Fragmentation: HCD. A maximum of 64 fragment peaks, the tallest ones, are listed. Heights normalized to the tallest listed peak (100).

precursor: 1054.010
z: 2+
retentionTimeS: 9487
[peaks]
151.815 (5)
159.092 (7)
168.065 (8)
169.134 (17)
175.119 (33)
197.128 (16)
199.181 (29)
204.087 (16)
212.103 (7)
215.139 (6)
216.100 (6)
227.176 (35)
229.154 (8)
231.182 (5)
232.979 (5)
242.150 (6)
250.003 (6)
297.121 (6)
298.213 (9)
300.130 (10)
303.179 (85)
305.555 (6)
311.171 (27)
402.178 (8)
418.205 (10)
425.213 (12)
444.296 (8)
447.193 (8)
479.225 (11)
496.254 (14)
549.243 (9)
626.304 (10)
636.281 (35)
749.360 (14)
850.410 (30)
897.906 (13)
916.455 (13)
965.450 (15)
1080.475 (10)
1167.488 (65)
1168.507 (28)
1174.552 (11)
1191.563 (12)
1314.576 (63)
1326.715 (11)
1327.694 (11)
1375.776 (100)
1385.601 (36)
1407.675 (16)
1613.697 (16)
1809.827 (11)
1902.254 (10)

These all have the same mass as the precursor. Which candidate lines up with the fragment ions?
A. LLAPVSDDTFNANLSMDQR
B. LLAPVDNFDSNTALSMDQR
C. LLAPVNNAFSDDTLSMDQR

Chosen: C (LLAPVNNAFSDDTLSMDQR). Tally of matched b and y ions: 10 for A, 10 for B and 16 for C.

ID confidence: 99%
Peak labels:
175.12	y1
303.18	y2
418.21	y3
549.24	y4
636.28	y5
749.36	y6
850.41	y7
965.45	y8
1080.48	y9
1167.49	y10
1314.58	y11
1385.60	y12
1613.70	y14
1809.83	y16
227.18	b2
298.21	b3
199.18	a2
169.13	int(PV-CO)
197.13	int(PV)
215.14	int(TL)
300.13	int(NNA)
311.17	int(PVN)
425.21	int(PVNN)
447.19	int(LSMD)
496.25	int(PVNNA)